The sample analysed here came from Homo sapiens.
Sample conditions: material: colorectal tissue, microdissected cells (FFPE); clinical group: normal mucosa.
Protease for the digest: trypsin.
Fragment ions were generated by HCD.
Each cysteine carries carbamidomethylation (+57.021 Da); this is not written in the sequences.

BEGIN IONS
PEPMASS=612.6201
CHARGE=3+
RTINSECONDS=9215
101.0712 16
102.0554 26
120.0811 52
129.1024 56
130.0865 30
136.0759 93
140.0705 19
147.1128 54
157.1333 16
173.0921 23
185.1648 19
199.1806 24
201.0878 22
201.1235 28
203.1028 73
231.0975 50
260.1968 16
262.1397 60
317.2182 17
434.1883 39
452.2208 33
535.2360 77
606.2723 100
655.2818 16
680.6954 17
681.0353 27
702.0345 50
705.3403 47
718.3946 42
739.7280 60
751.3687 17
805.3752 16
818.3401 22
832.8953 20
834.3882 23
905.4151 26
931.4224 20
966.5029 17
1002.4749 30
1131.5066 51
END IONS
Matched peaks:
m/z 606.2723: y6
m/z 136.0759: immonium Y
m/z 535.2360: y5
m/z 262.1397: y2
m/z 129.1024: y1-H2O
m/z 147.1128: y1
m/z 1131.5066: b9
m/z 705.3403: y7
m/z 434.1883: y4
m/z 1002.4749: b8
m/z 130.0865: y1-NH3
m/z 102.0554: immonium E
m/z 905.4151: y9
m/z 173.0921: AT internal
m/z 834.3882: y8
m/z 201.0878: AE internal
m/z 818.3401: b6
m/z 931.4224: b7
m/z 655.2818: b5
First choice: GDYYRYLAEVATGDDK
Certainty: near certain, 99%
Other possibilities: none found
Share of listed intensity explained: 56%
Backbone bonds with an ion: 10 of 15
From protein: 14-3-3 protein sigma (SFN, P31947)
Location: 125-140
Measured neutral mass: 1834.838 Da